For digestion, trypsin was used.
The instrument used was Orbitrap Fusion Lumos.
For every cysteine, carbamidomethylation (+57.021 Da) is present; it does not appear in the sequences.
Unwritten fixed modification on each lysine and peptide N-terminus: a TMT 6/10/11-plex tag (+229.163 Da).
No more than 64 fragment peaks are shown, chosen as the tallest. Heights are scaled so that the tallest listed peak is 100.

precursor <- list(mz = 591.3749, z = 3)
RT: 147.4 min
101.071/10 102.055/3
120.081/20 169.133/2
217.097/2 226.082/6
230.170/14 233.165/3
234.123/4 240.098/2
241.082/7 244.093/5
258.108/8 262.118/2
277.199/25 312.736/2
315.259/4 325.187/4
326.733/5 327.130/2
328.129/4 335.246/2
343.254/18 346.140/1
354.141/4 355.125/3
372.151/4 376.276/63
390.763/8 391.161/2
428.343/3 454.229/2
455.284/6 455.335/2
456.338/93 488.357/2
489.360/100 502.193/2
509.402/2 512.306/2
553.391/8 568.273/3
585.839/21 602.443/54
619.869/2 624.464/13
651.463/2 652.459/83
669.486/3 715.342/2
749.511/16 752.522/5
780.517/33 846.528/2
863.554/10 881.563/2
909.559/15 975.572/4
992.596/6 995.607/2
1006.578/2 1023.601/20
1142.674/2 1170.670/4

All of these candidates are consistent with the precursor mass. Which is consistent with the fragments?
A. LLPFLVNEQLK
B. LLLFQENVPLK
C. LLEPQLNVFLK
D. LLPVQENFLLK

D, peptide LLPVQENFLLK. The b and y ion matches total 5 for A, 4 for B, 4 for C and 14 for D.

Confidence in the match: almost certain, 99%
Annotated peaks:
- 489.360: y2+
- 456.338: b2+
- 652.459: b4+
- 376.276: y1+
- 602.443: y3+
- 780.517: b5+
- 120.081: immonium F
- 1023.601: b7+
- 343.254: b1+
- 749.511: y4+
- 909.559: b6+
- 230.170: tag ion
- 624.464: a4+
- 101.071: immonium Q
- 863.554: y5+
- 553.391: b3+
- 258.108: int. QE
- 992.596: y6+
- 226.082: int. EN-H2O
- 244.093: int. EN
- 752.522: a5+
- 315.259: a1+
- 234.123: int. NF-CO
- 975.572: y6-NH3+
- 325.187: int. PVQ
- 372.151: int. QEN
- 354.141: int. QEN-H2O
- 1170.670: b8+
- 428.343: a2+
- 568.273: int. PVQEN
- 102.055: immonium E
- 262.118: int. NF
- 881.563: a6+
- 846.528: y5-NH3+
- 1006.578: b7-NH3+
- 391.161: int. ENF
- 240.098: int. QE-H2O
- 454.229: int. PVQE
- 995.607: a7+
- 1142.674: a8+
- 715.342: int. PVQENF